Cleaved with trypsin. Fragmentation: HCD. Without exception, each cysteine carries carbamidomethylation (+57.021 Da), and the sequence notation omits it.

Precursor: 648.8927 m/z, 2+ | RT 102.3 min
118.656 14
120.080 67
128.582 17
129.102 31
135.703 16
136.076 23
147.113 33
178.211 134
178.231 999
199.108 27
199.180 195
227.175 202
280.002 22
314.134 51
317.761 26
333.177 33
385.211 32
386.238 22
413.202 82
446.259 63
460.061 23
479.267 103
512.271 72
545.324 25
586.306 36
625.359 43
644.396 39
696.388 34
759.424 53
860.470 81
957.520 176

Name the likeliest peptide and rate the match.
LLLPTDVVIADK, 99%

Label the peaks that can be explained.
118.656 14 n/a
120.080 67 n/a
128.582 17 n/a
129.102 31 y1-H2O
135.703 16 n/a
136.076 23 n/a
147.113 33 y1
178.211 134 n/a
178.231 999 n/a
199.108 27 n/a
199.180 195 a2
227.175 202 b2
280.002 22 n/a
314.134 51 int PTD
317.761 26 n/a
333.177 33 y3
385.211 32 n/a
386.238 22 n/a
413.202 82 int PTDV
446.259 63 y4
460.061 23 n/a
479.267 103 y9^2+
512.271 72 int PTDVV
545.324 25 y5
586.306 36 n/a
625.359 43 n/a
644.396 39 y6
696.388 34 n/a
759.424 53 y7
860.470 81 y8
957.520 176 y9

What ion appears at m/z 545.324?
The peak at m/z 545.324 is assigned to y5, which represents the last 5 residues (VIADK), charge 1+.

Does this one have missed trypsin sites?
Zero missed sites.